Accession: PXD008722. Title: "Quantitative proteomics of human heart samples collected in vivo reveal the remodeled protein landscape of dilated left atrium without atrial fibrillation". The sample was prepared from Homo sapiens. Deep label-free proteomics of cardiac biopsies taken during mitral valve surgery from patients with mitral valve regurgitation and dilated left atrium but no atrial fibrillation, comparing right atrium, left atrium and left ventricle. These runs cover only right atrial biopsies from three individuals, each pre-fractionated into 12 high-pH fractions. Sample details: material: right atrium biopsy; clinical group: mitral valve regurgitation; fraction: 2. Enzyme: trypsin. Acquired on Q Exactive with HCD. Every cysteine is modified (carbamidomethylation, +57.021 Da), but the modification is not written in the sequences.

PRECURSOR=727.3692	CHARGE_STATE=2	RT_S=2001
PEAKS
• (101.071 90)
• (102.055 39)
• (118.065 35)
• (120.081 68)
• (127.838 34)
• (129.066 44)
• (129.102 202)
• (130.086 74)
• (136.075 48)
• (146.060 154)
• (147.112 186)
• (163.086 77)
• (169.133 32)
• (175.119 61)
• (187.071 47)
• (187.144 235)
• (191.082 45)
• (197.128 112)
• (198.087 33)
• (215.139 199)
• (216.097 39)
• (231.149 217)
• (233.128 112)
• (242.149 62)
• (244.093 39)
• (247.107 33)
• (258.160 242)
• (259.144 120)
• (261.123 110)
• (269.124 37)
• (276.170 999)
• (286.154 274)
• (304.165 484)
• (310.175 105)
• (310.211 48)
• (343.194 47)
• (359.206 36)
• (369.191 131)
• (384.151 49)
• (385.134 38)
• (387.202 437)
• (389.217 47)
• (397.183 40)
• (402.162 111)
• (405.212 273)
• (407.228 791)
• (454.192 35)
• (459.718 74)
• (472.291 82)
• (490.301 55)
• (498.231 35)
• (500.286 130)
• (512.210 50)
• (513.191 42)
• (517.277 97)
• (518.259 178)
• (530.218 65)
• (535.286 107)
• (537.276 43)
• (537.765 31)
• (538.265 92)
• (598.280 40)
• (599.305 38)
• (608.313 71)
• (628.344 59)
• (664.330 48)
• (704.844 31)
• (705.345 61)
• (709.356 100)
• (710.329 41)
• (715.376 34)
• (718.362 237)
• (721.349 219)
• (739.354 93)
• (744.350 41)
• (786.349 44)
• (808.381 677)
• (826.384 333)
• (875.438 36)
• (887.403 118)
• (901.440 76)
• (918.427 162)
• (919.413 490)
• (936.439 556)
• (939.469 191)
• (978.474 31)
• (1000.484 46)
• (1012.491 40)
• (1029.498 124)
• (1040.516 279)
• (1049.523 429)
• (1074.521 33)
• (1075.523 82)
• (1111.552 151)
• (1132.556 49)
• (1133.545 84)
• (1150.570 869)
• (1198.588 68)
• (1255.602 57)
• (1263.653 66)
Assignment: W(kyn)LTIQSGEQPYK
Certainty: probable, 90%
Mods: oxidation to kynurenine on W1
Chemical formula: C66H100N16O21
Calculated monoisotopic mass: 1452.7249 Da
Precursor error: -0.7 ppm
Explained intensity: 71%
Cleavages seen: 11 of 11
Protein: NADH dehydrogenase [ubiquinone] iron-sulfur protein 5 (NDUFS5, O43920)
Species: Homo sapiens
Order not shown by the fragments: none
Assignments: 276.170 [a2]; 1150.570 [y10]; 407.228 [y3]; 808.381 [y7]; 936.439 [y8]; 919.413 [y8-NH3]; 304.165 [b2]; 387.202 [b3-H2O]; 1049.523 [y9]; 286.154 [b2-H2O]; 405.212 [b3]; 718.362 [prec-H2O 2+]; 187.144 [internal-LT-CO]; 721.349 [y6]; 129.102 [y1-H2O]; 215.139 [internal-LT]; 147.112 [y1]; 518.259 [y4-NH3]; 918.427 [y8-H2O]; 500.286 [b4-H2O]; 1029.498 [b9-H2O]; 233.128 [internal-PY-CO]; 197.128 [internal-LT-H2O]; 402.162 [internal-QSGE]; 261.123 [internal-PY]; 535.286 [y4]; 310.175 [y2]; 517.277 [y4-H2O]; 101.071 [immonium Q]; 1133.545 [y10-NH3]; 163.086 [a1]; 901.440 [b8-H2O]; 459.718 [y8-H2O 2+]; 130.086 [y1-NH3]; 1263.653 [y11]; 242.149 [internal-IQ]; 628.344 [b5-H2O]; 1132.556 [y10-H2O]; 136.075 [immonium Y]; 664.330 [y5]; 343.194 [internal-TIQ]; 389.217 [y3-H2O]; 187.071 [internal-GE]; 216.097 [internal-QS]; 102.055 [immonium E]; 715.376 [b6-H2O]; 198.087 [internal-QS-H2O]